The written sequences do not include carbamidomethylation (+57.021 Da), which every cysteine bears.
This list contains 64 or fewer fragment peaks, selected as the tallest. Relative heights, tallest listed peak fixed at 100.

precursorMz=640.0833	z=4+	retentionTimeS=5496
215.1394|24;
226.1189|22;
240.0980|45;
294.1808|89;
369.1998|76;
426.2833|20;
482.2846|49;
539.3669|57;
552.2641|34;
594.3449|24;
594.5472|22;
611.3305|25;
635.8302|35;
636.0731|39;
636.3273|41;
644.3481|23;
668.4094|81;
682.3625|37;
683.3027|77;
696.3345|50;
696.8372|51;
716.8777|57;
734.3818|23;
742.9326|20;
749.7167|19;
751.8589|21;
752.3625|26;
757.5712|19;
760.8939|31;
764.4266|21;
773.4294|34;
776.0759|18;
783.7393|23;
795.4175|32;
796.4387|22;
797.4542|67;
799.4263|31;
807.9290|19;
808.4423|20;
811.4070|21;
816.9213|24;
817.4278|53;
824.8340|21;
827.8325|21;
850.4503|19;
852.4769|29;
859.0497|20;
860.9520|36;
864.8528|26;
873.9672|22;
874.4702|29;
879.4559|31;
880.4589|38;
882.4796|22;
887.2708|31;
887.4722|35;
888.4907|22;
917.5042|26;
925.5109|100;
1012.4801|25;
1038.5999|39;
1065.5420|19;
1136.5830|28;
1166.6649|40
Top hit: [+43.0058]-IRLLEEQLQHEISNKMEEFK - 0.99
Modifications: carbamylation on the N-terminus
Elemental formula: C111H181N31O36S
Calculated mass: 2556.3006 Da
Precursor error: +1.4 ppm
Cleavages seen: 13 of 19
Marked peaks: 294.18 (y2); 552.26 (y4); 683.30 (y5); 811.41 (y6); 1012.48 (y8); 696.33 (y11^2+); 816.92 (y13^2+); 426.28 (b3); 539.37 (b4); 668.41 (b5); 797.45 (b6); 925.51 (b7); 1038.60 (b8); 1166.66 (b9); 716.88 (b11^2+); 773.43 (b12^2+); 873.97 (b14^2+); 751.86 (y12-NH3^2+); 764.43 (b12-H2O^2+); 807.93 (b13-H2O^2+); 635.83 (p-NH3^4+); 696.84 (y11^2+ M+1); 752.36 (y12-NH3^2+ M+1); 874.47 (b14^2+ M+1)

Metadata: Sampled organism(s): Homo sapiens. Experimental condition: strain: U2OS; treatment: hydroxyurea; time: 24 h; extract: His10-SUMO-2 conjugate purification (denaturing). Proteolysis: trypsin. Which fragmentation method? HCD.